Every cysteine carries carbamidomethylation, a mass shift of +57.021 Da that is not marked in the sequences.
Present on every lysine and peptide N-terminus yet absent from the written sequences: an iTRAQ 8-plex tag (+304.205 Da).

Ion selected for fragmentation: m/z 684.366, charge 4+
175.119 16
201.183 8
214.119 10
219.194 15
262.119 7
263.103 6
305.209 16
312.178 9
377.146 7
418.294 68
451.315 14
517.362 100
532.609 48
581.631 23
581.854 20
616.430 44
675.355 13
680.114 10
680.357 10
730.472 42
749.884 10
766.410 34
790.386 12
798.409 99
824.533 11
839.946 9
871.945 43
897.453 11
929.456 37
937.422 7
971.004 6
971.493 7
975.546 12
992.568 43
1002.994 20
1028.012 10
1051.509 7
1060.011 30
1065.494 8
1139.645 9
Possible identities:
  IVVNFDFPKEM[Oxidation]DSYIHR (secure, 99%)
Modifications: oxidation on M11; Elemental formula: C111[13C]14H192N30[15N]2O34S; Calculated mass: 2733.4410 Da; Bonds covered: 13 of 16; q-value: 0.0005; From protein: RNA helicase (PHATRDRAFT_17862, B7FQS8); Precursor neutral mass: 2733.435 Da; Order taken from the database: K9-E10, S13-I15
Fragment matches: 175.119 -> y1, 312.178 -> y2, 675.355 -> y5, 790.386 -> y6, 937.422 -> y7, 749.884 -> y9 2+, 798.409 -> y10 2+, 532.609 -> y10 3+, 871.945 -> y11 2+, 581.631 -> y11 3+, 929.456 -> y12 2+, 1002.994 -> y13 2+, 1060.011 -> y14 2+, 418.294 -> b1, 517.362 -> b2, 616.430 -> b3, 730.472 -> b4, 992.568 -> b6, 1139.645 -> b7, 766.410 -> y10-CH4SO 2+, 839.946 -> y11-CH4SO 2+, 897.453 -> y12-CH4SO 2+, 1028.012 -> y14-CH4SO 2+, 1051.509 -> y14-NH3 2+, 975.546 -> b6-NH3, 680.114 -> prec-NH3 4+, 214.119 -> int(VN), 262.119 -> int(NF), 263.103 -> int(FD), 377.146 -> int(NFD), 305.209 -> tag ion

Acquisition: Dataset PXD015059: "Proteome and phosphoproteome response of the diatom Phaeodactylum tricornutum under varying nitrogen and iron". The sample analysed here came from Phaeodactylum tricornutum. Sample conditions: material: cells. Digested with trypsin. The mass spectrometer was LTQ Orbitrap Velos.